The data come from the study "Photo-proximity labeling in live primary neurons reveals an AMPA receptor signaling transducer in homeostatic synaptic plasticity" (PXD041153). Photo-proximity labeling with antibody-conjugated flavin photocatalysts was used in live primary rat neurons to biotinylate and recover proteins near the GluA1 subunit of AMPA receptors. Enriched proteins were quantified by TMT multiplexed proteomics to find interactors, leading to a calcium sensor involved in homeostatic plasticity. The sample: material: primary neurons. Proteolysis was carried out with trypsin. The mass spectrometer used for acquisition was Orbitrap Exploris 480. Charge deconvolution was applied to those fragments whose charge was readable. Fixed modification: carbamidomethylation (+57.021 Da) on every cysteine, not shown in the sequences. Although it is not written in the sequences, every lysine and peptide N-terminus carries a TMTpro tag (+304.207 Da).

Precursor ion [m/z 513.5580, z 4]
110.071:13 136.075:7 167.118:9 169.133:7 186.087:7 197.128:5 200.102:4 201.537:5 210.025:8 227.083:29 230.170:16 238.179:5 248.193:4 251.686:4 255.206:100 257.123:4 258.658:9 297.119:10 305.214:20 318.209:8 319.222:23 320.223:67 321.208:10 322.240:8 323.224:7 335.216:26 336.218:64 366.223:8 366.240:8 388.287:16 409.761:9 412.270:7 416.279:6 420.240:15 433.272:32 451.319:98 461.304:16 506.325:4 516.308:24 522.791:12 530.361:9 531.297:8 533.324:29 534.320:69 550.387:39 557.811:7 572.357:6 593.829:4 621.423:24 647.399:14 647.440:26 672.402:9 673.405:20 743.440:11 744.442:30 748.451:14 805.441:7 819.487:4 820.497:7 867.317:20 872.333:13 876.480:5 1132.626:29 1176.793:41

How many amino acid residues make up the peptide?
14 residues in total.

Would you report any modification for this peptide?
No modifications to list.

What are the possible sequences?
- QTITAQNAAVQAVK 99%

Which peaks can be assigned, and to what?
* 451.319 = y1
* 534.320 = b2
* 550.387 = y2
* 433.272 = b1
* 1132.626 = b8
* 621.423 = y3
* 516.308 = b2-H2O
* 305.214 = whole tag
* 748.451 = b4
* 647.399 = b3
* 506.325 = a2
* 819.487 = b5
* 257.123 = internal-NAA

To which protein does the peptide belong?
MICOS complex subunit Mic60 (Immt, Q3KR86), residues 189 to 202.

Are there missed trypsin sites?
Count: 0.

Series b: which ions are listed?
b1, b2, b3, b4, b5 and b8.